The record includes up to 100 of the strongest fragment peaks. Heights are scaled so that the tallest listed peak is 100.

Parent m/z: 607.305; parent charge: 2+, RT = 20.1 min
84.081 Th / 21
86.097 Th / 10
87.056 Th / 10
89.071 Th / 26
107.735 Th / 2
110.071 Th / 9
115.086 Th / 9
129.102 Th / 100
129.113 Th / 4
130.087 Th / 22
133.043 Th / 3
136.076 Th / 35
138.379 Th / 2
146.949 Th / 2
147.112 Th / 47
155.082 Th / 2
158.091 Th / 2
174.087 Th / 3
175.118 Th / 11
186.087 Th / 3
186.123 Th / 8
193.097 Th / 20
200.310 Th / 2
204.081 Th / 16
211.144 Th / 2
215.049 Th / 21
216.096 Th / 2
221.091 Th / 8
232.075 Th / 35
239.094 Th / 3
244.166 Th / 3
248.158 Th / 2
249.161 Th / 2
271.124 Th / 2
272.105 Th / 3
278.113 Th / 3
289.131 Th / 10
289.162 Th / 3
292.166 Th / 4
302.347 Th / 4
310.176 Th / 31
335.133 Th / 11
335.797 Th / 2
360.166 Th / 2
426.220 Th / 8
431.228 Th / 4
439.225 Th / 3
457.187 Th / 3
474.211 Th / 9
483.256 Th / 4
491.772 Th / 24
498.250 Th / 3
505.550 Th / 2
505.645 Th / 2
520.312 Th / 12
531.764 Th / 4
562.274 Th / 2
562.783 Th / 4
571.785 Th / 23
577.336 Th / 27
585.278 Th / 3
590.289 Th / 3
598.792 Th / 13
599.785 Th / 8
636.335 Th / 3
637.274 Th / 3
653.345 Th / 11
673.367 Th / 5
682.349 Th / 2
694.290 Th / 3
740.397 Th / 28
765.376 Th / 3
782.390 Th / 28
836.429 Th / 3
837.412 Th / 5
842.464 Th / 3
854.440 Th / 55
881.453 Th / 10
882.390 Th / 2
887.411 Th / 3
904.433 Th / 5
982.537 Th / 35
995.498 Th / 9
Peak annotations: [(84.081, "immonium K-NH3"), (86.097, "immonium L/I"), (87.056, "immonium N"), (129.102, "y1-H2O"), (130.087, "y1-NH3"), (133.043, "immonium C(cam)"), (136.076, "immonium Y"), (147.112, "y1"), (155.082, "int(GP)"), (193.097, "int(YG-CO)"), (204.081, "a2"), (211.144, "int(PL)"), (221.091, "int(YG)"), (232.075, "b2"), (278.113, "int(NY)"), (289.131, "int(C(+57.02)K)"), (292.166, "y2-H2O"), (310.176, "y2"), (335.133, "int(NYG)"), (360.166, "b3"), (431.228, "int(YGPL)"), (457.187, "b4-NH3"), (474.211, "b4"), (483.256, "y8-NH3++"), (491.772, "y8++"), (520.312, "y4"), (571.785, "y9++"), (577.336, "y5"), (598.792, "prec-NH3++"), (637.274, "b5"), (694.290, "b6"), (740.397, "y6"), (837.412, "y7-NH3"), (854.440, "y7"), (887.411, "b8-NH3"), (904.433, "b8"), (982.537, "y8")]
What it could be:
* AC(+57.02)KNYGPLYK (99%)
PTMs: carbamidomethylation on C2
Formula: C55H84N14O15S
Theoretical neutral mass: 1212.5961 Da
Cleavages seen: 8 of 9
Stretches of unproven order: P7-L8

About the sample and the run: Digestion was done with trypsin.